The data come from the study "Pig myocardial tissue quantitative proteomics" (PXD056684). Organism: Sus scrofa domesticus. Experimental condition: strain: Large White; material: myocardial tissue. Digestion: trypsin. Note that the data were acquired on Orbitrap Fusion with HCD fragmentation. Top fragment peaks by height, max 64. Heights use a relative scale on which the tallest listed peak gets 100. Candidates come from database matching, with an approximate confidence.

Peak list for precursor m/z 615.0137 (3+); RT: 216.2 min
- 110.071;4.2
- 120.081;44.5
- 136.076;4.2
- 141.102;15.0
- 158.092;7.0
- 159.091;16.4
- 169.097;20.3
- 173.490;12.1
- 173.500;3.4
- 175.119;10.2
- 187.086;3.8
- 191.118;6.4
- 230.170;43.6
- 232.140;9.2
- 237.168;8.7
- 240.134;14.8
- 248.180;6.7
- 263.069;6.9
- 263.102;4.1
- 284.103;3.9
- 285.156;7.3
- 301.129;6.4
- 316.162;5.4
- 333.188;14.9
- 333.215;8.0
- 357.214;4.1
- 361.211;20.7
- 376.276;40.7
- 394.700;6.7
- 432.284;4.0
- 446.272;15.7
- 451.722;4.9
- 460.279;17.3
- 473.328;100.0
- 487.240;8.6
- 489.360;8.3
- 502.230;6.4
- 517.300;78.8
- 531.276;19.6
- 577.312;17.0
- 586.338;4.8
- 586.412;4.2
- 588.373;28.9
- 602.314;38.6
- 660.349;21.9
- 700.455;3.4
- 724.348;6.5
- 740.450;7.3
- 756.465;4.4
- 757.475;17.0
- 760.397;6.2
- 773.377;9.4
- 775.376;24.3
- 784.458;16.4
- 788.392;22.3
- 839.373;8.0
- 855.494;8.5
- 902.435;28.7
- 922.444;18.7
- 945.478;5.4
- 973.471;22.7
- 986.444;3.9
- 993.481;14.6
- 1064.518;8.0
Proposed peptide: (tmt)-WDAWNALGNLPK(tmt)
Est. probability: 99%
Mods: a TMT 6/10/11-plex tag on the N-terminus and a TMT 6/10/11-plex tag on K12 | Elemental formula: C81[13C]8H133N19[15N]2O21 | Monoisotopic mass: 1842.0194 Da | Error: -0.1 ppm | Share of listed intensity explained: 40% | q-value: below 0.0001 | Measured neutral mass: 1842.019 Da
Peak assignments: Imm-W (159.091) | whole tag (230.170) | y2++ (237.168) | internal LGN (285.156) | y1 (376.276) | y2 (473.328) | b2 (531.276) | y3 (586.412) | b3 (602.314) | y4 (700.455) | y5-NH3 (740.450) | y5 (757.475) | a4 (760.397) | b4 (788.392) | b5 (902.435) | a6 (945.478) | b6 (973.471)
Looks chimeric with: (tmt)-MVGVPAAFDM(ox)MLTGR [z=3] - y1 (175.119) | y2 (232.140) | y3 (333.188) | y4 (446.272) | b2 (460.279) | b3 (517.300) | y5 (577.312) | y6 (724.348) | b6 (784.458) | y7 (839.373) | b7 (855.494) | y8 (986.444)